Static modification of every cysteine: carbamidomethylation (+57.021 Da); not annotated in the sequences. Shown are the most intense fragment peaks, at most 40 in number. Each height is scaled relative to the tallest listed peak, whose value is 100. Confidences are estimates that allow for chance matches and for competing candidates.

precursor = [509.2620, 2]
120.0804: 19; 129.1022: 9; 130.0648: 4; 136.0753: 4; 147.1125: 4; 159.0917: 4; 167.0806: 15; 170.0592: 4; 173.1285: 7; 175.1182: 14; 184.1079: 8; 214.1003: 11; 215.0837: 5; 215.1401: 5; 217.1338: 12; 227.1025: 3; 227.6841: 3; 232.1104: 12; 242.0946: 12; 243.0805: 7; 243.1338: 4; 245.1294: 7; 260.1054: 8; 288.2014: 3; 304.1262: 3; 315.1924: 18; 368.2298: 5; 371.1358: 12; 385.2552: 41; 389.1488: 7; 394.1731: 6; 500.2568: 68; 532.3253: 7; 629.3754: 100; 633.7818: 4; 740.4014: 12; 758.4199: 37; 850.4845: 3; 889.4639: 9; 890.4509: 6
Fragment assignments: 629.3754 is y5 | 500.2568 is parent-H2O++ | 385.2552 is y3 | 758.4199 is y6 | 120.0804 is imm F | 315.1924 is y5++ | 175.1182 is y1 | 217.1338 is internal PF-CO | 242.0946 is b2-H2O | 740.4014 is y6-H2O | 371.1358 is b3-H2O | 232.1104 is a2 | 889.4639 is y7 | 260.1054 is b2 | 532.3253 is y4 | 243.0805 is b2-NH3 | 389.1488 is b3 | 245.1294 is internal PF | 368.2298 is y3-NH3 | 288.2014 is y2 | 227.1025 is internal EP
Candidate sequences:
#1 QMEPFPLR, 99%
Molecular formula: C46H72N12O12S
Error: -1.9 ppm
Intensity explained: 79%
Cleavages seen: 7 of 7
Order not fixed by the main ion series: none

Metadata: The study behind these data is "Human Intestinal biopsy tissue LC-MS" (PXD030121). Species sampled: Homo sapiens. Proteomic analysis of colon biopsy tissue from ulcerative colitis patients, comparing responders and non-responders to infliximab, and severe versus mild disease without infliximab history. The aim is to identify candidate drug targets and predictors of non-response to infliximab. Experimental condition: material: colon biopsy tissue; clinical group: severe ulcerative colitis; treatment: none (no infliximab history). The proteins underwent trypsin digestion. The instrument was Orbitrap Exploris 480, and the fragmentation method was HCD.